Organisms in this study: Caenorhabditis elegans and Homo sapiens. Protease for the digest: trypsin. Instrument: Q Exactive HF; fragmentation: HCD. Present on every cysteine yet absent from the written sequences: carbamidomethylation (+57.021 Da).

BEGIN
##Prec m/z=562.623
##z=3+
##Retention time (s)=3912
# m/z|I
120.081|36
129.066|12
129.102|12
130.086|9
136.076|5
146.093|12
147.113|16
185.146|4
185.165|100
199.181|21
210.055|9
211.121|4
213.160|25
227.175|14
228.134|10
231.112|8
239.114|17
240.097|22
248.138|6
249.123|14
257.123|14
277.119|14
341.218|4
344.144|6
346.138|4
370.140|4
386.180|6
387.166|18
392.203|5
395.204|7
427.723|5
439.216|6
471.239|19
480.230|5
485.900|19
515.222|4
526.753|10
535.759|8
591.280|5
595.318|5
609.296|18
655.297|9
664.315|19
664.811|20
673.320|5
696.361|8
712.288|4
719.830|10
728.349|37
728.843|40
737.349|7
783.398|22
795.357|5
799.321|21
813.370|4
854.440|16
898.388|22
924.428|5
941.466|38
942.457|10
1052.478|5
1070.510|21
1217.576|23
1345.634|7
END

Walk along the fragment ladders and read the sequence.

The neutral mass of the precursor (m/z 562.623, 3+) is 1684.847 Da.

y fragments, read from the C-terminus, starting with one water and one proton (19.018):
y1 147.113: +128.095 = K
y3 439.216: +292.103 = possibly E + Y (order not shown)
y4 595.318: +156.102 = R
y5 696.361: +101.043 = T
y6 783.398: +87.037 = S
y7 854.440: +71.042 = A
y8 941.466: +87.026 = S
y9 1070.510: +129.044 = E
y10 1217.576: +147.066 = F
y11 1345.634: +128.058 = Q
From the final y ion to the full peptide (MH+): 340.22 = residues left unassigned

Here is the b series, read from the N-terminus and starting from a proton (1.007):
b2 213.160: +212.153 = possibly L/I + V (order not shown)
b3 341.218: +128.058 = Q

Result: (212.153 Da)QQFESASTR(292.103 Da)K, incomplete where a mass is shown.

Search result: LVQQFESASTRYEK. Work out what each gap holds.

The gap of 212.153 is LV, calculated 212.152.
The gap of 292.103 is YE, calculated 292.106.
Peptide mass: 1684.842 Da (calculated).

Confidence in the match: confident
Fragment annotation:
* 147.113 = y1
* 439.216 = y3
* 595.318 = y4
* 696.361 = y5
* 783.398 = y6
* 392.203 = y6^2
* 854.440 = y7
* 427.723 = y7^2
* 941.466 = y8
* 471.239 = y8^2
* 1070.510 = y9
* 535.759 = y9^2
* 1217.576 = y10
* 609.296 = y10^2
* 1345.634 = y11
* 673.320 = y11^2
* 737.349 = y12^2
* 213.160 = b2
* 341.218 = b3
* 129.102 = y1-H2O
* 130.086 = y1-NH3
* 526.753 = y9-H2O^2
* 664.315 = y11-H2O^2
* 664.811 = y11-NH3^2
* 728.843 = y12-NH3^2
* 185.165 = a2
* 228.134 = internal VQ
* 249.123 = internal FE-CO
* 257.123 = internal QQ
* 277.119 = internal FE
* 120.081 = imm F
* 136.076 = imm Y